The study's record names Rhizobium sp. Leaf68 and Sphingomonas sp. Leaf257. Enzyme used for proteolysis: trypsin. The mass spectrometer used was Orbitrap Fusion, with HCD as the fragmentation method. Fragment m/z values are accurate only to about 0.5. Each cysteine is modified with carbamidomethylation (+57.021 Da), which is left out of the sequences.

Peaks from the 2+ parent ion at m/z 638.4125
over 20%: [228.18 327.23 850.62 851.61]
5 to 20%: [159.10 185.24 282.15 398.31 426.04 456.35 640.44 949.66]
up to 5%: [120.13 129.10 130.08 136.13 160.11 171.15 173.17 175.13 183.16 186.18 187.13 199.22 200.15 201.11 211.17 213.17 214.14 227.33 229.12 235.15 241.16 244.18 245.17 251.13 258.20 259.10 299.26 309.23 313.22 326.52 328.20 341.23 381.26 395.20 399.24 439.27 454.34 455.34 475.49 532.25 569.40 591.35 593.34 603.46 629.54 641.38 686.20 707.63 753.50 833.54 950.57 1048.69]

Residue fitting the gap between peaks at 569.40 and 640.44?
Subtraction gives 71.04, which matches the residue mass of alanine (A) (71.04).

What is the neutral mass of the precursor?
Mass (neutral) 1274.810 Da, computed as (m/z − 1.00728) × 2.

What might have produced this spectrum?
LNVVPIALPALR - 0.99

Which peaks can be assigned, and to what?
y8 = 850.62, b3 = 327.23, b2 = 228.18, y8 13C = 851.61, y8 2+ = 426.04, y6 = 640.44, y4 = 456.35, a4 = 398.31, y9 = 949.66, b2-NH3 = 211.17, y7 = 753.50, y1 = 175.13, a3 = 299.26, y5 = 569.40, y4-NH3 = 439.27, y10 = 1048.69, y9 13C = 950.57, y9 2+ = 475.49, y8-NH3 = 833.54, y6 13C = 641.38

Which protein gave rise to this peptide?
DNA-binding transcriptional regulator NtrC (ntrC, A0ABU5LL22, Sphingomonas sanguinis), residues 298 to 309.

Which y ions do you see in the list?
y1, y4, y5, y6, y7, y8, y9 and y10.